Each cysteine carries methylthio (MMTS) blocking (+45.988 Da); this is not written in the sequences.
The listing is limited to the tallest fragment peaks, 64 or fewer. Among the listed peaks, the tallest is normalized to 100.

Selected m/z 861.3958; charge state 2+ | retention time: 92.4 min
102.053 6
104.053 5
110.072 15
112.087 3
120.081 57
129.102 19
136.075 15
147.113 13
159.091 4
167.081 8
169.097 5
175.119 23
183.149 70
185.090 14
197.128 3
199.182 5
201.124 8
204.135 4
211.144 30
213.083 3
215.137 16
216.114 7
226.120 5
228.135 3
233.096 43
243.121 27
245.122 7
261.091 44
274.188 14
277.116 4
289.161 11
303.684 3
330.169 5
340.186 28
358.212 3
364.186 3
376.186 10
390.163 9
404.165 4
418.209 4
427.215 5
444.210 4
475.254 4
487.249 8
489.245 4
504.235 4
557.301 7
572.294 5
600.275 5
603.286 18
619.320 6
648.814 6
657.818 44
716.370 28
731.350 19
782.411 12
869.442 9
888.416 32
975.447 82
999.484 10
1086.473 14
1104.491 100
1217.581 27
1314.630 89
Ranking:
1. EMFPIESGDINAENR	0.99
Modifications: none; Chemical formula: C72H112N20O27S; Error: +2.6 ppm; Matched intensity: 72%; Observed mass: 1720.777 Da; Order not shown by the fragments: E1-M2, G8-D9
Fragment matches: 1104.491 (y10+), 1314.630 (y12+), 975.447 (y9+), 183.149 (internal-PI-CO), 120.081 (immonium F), 657.818 (y12++), 261.091 (b2+), 233.096 (a2+), 888.416 (y8+), 211.144 (internal-PI), 340.186 (internal-PIE), 716.370 (y6+), 1217.581 (y11+), 175.119 (y1+), 731.350 (y13++), 603.286 (y5+), 1086.473 (y10-H2O+), 289.161 (y2+), 648.814 (y12-H2O++), 102.053 (a1+), 330.169 (internal-IES), 104.053 (immonium M), 418.209 (y3+), 489.245 (y4+), 358.212 (internal-FPI), 112.087 (immonium R-NH3), 228.135 (internal-IN)

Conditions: Sample source (organism): Gallus gallus. The sample: strain: specific-pathogen-free White Leghorn; material: spleen; time: 4 days post-infection. Protein digestion was performed with trypsin. The spectra were recorded on Q Exactive.